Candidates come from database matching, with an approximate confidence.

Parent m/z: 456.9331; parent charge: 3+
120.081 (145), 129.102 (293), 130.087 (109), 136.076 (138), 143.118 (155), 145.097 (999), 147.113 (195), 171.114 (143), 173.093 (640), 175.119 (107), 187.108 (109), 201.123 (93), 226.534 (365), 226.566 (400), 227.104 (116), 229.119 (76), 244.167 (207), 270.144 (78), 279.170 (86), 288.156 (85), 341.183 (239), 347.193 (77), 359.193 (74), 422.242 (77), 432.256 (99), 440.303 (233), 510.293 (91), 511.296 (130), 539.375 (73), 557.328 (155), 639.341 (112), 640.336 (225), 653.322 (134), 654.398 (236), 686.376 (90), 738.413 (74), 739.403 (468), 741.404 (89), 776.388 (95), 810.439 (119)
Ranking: {"RVIAVDASPIAEK": "99%"}
Modifications: none; Elemental formula: C60H105N17O19; Monoisotopic mass: 1367.7773 Da; Precursor error: +0.2 ppm; Explained intensity: 22%; Cleavages seen: 6 of 12
Peaks accounted for:
- 120.081: b2-NH3^2
- 129.102: y1-H2O
- 130.087: y1-NH3
- 147.113: y1
- 279.170: y5^2
- 347.193: y3
- 440.303: b4
- 539.375: b5
- 557.328: y5
- 654.398: b6

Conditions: The sample was obtained from Fomitopsis pinicola. Protein cleavage by trypsin. The instrument used was Orbitrap Exploris 480.